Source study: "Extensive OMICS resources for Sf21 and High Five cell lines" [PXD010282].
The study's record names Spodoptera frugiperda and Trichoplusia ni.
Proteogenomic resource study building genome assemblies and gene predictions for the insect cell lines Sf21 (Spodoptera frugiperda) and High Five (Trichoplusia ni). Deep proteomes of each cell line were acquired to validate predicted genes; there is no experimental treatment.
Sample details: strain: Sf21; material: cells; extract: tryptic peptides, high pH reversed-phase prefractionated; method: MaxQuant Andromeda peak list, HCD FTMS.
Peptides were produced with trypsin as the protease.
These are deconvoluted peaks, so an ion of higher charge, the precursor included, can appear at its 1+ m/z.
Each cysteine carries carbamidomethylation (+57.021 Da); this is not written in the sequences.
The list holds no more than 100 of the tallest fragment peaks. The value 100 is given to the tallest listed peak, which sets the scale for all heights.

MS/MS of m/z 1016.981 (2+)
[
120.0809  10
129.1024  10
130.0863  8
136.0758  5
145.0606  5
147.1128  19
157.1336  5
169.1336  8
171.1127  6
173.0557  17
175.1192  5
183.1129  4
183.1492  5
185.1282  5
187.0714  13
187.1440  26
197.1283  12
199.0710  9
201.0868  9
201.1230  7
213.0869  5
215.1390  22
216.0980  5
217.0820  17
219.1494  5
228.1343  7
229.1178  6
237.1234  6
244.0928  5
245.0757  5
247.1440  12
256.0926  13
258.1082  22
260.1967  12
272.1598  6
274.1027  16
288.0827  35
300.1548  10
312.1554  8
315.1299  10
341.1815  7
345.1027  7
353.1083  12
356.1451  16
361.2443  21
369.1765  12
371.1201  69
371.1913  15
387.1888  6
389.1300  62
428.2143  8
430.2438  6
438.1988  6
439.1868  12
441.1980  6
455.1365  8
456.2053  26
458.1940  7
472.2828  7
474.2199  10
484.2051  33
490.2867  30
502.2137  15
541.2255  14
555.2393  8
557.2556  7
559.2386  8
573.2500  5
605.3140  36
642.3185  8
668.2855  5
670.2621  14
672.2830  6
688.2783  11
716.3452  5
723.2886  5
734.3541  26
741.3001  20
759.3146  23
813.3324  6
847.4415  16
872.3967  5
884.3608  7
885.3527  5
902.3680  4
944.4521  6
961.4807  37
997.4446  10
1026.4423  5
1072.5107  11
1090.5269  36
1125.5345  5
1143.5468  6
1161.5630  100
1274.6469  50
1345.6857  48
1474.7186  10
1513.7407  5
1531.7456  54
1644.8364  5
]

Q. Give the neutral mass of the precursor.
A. Take the m/z, subtract 1.00728, multiply what remains by 2, and you get 2031.947 Da.

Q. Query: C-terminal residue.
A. Lysine (K)

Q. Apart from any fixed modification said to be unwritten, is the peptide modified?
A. No, none.

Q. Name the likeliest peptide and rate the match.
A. DGDTLGEAIAENLEDETIK, probability 99%

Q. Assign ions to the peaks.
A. 147.11 = y1; 260.20 = y2; 361.24 = y3; 490.29 = y4; 605.31 = y5; 734.35 = y6; 847.44 = y7; 961.48 = y8; 1090.53 = y9; 1161.56 = y10; 1274.65 = y11; 1345.69 = y12; 1474.72 = y13; 1531.75 = y14; 1644.84 = y15; 173.06 = b2; 288.08 = b3; 389.13 = b4; 502.21 = b5; 559.24 = b6; 688.28 = b7; 759.31 = b8; 872.40 = b9; 129.10 = y1-H2O; 130.09 = y1-NH3; 716.35 = y6-H2O; 944.45 = y8-NH3; 1072.51 = y9-H2O; 1143.55 = y10-H2O; 1513.74 = y14-H2O; 371.12 = b4-H2O; 484.21 = b5-H2O; 541.23 = b6-H2O; 670.26 = b7-H2O; 741.30 = b8-H2O; 145.06 = a2; 474.22 = a5; 157.13 = int(AI-CO); 171.11 = int(LG); 185.13 = int(AI); 187.07 = int(GE); 187.14 = int(TL-CO); 197.13 = int(TL-H2O); 199.07 = int(DT-H2O); 201.09 = int(EA); 215.14 = int(TL); 216.10 = int(EN-CO); 217.08 = int(DT); 228.13 = int(NL); 244.09 = int(EN); 245.08 = int(ED); 256.09 = int(GDT-H2O); 258.11 = int(GEA); 272.16 = int(TLG); 274.10 = int(GDT); 300.15 = int(LGE); 315.13 = int(AEN); 371.19 = int(LGEA); 387.19 = int(GDTL); 428.21 = int(IAEN)

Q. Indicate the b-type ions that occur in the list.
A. b2, b3, b4, b5, b6, b7, b8 and b9.